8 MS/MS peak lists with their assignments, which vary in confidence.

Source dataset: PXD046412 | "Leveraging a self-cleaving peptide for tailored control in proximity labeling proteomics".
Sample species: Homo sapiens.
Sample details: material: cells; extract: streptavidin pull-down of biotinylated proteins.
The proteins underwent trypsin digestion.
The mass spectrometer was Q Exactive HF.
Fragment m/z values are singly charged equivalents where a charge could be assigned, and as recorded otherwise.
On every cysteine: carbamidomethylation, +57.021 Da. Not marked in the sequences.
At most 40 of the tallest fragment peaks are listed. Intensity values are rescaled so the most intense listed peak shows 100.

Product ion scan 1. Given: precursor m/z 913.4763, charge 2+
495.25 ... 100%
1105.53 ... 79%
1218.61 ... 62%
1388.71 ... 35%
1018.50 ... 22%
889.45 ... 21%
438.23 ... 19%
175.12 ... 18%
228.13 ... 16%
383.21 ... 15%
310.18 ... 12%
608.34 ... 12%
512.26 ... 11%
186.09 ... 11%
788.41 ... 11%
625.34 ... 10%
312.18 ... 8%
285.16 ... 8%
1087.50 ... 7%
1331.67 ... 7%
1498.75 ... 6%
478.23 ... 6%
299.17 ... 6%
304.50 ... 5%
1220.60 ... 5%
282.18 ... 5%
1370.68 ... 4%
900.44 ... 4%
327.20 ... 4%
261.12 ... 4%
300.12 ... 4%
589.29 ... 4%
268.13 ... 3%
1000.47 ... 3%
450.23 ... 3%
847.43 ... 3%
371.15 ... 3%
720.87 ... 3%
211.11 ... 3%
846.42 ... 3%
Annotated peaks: 175.12 y1 +R; 312.18 y2 +H; 383.21 y3 +A; 512.26 y4 +E; 625.34 y5 +L; 788.41 y6 +Y; 889.45 y7 +T; 1018.50 y8 +E; 1105.53 y9 +S; 1218.61 y10 +L; 1388.71 y12 +GL; 211.11 b2 +[Gln->pyro-Glu]-QV; 310.18 b3 +V; 438.23 b4 +Q; 495.25 b5 +G; 608.34 b6 +L; 1498.75 y13-H2O; 478.23 b5-NH3; 282.18 a3; 186.09 int. QG; 228.13 int. VQ; 285.16 int. VQG; 299.17 int. QGL; 327.20 int. VVQ
Candidate: [Gln->pyro-Glu]-QVVQGLLSETYLEAHR
Probability correct: 0.99
Theoretical neutral mass: 1824.9370 Da | Backbone bonds with an ion: 14 of 15

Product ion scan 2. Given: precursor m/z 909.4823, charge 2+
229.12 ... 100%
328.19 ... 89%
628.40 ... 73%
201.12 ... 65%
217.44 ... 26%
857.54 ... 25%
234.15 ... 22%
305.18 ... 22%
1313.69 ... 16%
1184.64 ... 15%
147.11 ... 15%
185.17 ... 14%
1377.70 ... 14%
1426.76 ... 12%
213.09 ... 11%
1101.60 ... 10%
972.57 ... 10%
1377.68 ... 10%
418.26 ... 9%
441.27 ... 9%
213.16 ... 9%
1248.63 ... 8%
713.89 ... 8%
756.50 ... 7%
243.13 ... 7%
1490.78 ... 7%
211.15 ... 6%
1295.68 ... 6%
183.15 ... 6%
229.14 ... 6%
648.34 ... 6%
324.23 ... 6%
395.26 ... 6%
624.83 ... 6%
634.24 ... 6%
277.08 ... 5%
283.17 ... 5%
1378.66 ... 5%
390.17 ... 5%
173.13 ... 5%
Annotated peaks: 147.11 y1 +K; 234.15 y2 +S; 305.18 y3 +A; 418.26 y4 +L; 628.40 y6 +PL; 756.50 y7 +K; 857.54 y8 +T; 972.57 y9 +D; 1101.60 y10 +E; 1248.63 y11 +M[Oxidation]; 624.83 y11 2+; 1377.70 y12 +E; 1490.78 y13 +I; 229.12 b2 +DI; 328.19 b3 +V; 441.27 b4 +I; 1313.69 y12-CH4SO; 201.12 a2; 183.15 int. PL-CO; 185.17 int. IV-CO; 211.15 int. PL; 213.16 int. IV; 243.13 int. IE; 277.08 int. EM[Oxidation]; 324.23 int. PLL; 390.17 int. IEM[Oxidation]; 395.26 int. PLLA
Candidate: DIVIEM[Oxidation]EDTKPLLASK
Probability correct: 0.99
Theoretical neutral mass: 1816.9492 Da | Backbone bonds with an ion: 13 of 15

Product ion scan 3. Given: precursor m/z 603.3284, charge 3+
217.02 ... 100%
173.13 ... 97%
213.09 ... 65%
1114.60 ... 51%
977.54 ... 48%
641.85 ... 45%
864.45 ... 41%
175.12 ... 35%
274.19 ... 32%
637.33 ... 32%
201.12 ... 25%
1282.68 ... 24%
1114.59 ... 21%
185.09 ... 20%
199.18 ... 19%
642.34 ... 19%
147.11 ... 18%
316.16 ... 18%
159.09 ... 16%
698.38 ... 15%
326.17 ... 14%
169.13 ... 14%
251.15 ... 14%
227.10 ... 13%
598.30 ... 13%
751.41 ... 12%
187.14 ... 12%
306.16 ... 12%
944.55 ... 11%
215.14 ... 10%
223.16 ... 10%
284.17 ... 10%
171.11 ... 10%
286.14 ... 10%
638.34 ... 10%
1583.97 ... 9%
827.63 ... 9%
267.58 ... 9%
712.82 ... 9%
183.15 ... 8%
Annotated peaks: 175.12 y1 +R; 274.19 y2 +V; 637.33 y5 +FSE; 864.45 y7 +NI; 977.54 y8 +L; 1114.60 y9 +H; 1282.68 y11 +PA; 641.85 y11 2+; 698.38 y12 2+ +I; 201.12 b2 +SL; 173.13 a2; 185.09 int. PD-CO; 213.09 int. PD; 223.16 int. HL-CO; 251.15 int. HL; 306.16 int. PAH; 326.17 int. LPD
Candidate: SLPDIPAHLNIFSEVR
Probability correct: 0.99
Theoretical neutral mass: 1806.9628 Da | Backbone bonds with an ion: 9 of 15

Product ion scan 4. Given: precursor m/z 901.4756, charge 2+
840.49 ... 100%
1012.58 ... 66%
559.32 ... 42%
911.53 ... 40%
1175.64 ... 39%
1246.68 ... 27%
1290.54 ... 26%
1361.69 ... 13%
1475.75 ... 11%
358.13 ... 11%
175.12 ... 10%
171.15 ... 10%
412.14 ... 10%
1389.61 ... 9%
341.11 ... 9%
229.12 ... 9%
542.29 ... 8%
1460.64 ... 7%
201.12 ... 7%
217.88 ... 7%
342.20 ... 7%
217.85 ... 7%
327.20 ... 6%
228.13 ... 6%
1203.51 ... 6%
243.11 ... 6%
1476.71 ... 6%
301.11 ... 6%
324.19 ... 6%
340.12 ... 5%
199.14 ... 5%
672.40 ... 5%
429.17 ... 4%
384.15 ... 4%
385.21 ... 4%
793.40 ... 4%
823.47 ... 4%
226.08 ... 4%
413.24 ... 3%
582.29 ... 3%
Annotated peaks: 175.12 y1 +R; 559.32 y5; 672.40 y6 +L; 840.49 y8 +PA; 911.53 y9 +A; 1012.58 y10 +T; 1175.64 y11 +Y; 1246.68 y12 +A; 1475.75 y14 +ND; 199.14 b2 +VV; 327.20 b3 +Q; 542.29 y5-NH3; 823.47 y8-NH3; 793.40 y15-H2O 2+; 171.15 a2; 201.12 int. SI; 228.13 int. VQ; 243.11 int. QN; 301.11 int. NDA; 358.13 int. QND; 385.21 int. LPSS; 429.17 int. QNDA
Candidate: VVQNDAYTAPALPSSIR
Probability correct: 0.99
Theoretical neutral mass: 1800.9370 Da | Backbone bonds with an ion: 10 of 16

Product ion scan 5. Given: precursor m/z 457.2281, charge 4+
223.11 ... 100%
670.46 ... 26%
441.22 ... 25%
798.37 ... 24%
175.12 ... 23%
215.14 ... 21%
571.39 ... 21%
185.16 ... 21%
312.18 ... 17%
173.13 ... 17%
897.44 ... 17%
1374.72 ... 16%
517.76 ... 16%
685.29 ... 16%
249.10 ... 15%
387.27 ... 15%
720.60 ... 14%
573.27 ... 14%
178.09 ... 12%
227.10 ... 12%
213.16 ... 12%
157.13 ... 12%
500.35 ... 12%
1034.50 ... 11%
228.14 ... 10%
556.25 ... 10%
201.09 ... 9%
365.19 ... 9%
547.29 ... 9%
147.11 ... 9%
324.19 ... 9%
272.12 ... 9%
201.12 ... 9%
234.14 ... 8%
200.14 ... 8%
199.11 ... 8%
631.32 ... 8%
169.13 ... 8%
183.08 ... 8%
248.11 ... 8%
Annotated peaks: 175.12 y1 +R; 441.22 y3 +HE; 556.25 y4 +D; 685.29 y5 +E; 798.37 y6 +I; 897.44 y7 +V; 1034.50 y8 +H; 517.76 y8 2+; 631.32 y10 2+ +VQ; 1374.72 y11 +L; 573.27 y9-NH3 2+; 223.11 a2; 183.08 int. EA-H2O; 185.16 int. LV-CO; 200.14 int. VQ-CO; 201.09 int. EA; 213.16 int. LV; 228.14 int. VQ; 365.19 int. VQH
Candidate: SYEALVQHVIEDHER selected as M+1
Probability correct: 0.90
Theoretical neutral mass: 1823.8802 Da | Backbone bonds with an ion: 9 of 14

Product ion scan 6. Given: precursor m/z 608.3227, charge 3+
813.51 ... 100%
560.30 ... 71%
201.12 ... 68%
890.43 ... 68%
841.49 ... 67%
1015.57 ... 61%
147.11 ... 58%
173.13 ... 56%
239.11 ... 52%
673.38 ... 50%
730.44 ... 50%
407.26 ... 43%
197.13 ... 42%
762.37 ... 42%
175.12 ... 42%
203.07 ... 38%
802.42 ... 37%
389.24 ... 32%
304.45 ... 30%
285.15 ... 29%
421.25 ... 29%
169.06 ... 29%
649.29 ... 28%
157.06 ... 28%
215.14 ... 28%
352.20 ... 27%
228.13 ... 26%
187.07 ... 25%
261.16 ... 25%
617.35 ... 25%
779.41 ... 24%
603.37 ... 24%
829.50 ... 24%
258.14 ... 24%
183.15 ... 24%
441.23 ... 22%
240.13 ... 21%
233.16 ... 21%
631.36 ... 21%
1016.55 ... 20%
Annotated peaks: 147.11 y1 +K; 389.24 y3 +LE; 560.30 y5 +GN; 673.38 y6 +I; 802.42 y7 +E; 187.07 b2 +EG; 258.14 y2-H2O; 169.06 b2-H2O; 649.29 b6-H2O; 762.37 b7-H2O; 890.43 b8-H2O; 285.15 int. IGN; 352.20 int. ITH
Candidate: EGEITHLQLEIGNLEK
Probability correct: 0.90
Theoretical neutral mass: 1821.9472 Da | Backbone bonds with an ion: 6 of 15

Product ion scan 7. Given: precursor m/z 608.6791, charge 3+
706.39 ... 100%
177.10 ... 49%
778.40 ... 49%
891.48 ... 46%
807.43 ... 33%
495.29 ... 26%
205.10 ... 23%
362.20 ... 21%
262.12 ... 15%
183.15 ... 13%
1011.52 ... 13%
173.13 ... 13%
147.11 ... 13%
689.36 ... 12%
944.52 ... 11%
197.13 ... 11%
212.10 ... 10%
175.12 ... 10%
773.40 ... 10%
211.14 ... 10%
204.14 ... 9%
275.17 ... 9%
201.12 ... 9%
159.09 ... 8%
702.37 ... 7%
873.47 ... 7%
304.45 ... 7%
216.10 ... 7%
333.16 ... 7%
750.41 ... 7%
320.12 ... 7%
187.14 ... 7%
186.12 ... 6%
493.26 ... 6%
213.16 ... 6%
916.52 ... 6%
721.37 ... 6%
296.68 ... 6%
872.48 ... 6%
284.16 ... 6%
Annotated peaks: 147.11 y1 +K; 187.14 y3 2+ +LL; 706.39 b6; 807.43 b7 +T; 689.36 b6-NH3
Candidate: NLLDHLTRMRSNLLK
Probability correct: 0.65

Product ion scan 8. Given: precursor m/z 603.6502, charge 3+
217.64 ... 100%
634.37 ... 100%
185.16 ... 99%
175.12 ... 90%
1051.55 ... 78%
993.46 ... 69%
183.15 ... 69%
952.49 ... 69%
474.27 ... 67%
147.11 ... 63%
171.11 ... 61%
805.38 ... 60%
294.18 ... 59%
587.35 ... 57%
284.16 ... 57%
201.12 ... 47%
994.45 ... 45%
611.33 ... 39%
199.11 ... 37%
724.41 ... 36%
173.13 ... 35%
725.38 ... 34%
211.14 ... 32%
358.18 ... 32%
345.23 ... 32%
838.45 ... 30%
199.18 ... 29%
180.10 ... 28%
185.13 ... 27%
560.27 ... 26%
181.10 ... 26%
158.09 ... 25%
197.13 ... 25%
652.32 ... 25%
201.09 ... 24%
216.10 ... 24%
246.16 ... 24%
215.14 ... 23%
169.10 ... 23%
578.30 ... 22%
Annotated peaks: 175.12 y1 +R; 246.16 y2 +A; 345.23 y3 +V; 474.27 y4 +E; 587.35 y5 +L; 294.18 y5 2+; 724.41 y6 +H; 838.45 y7 +N; 952.49 y8 +N; 1051.55 y9 +V; 611.33 y11 2+ +AV; 199.11 b2 +TP; 158.09 y1-NH3; 181.10 b2-H2O; 171.11 a2; 358.18 int. PLM[Oxidation]
Candidate: TPLM[Oxidation]EAVVNNHLEVAR
Probability correct: 0.99
Theoretical neutral mass: 1807.9251 Da | Backbone bonds with an ion: 11 of 15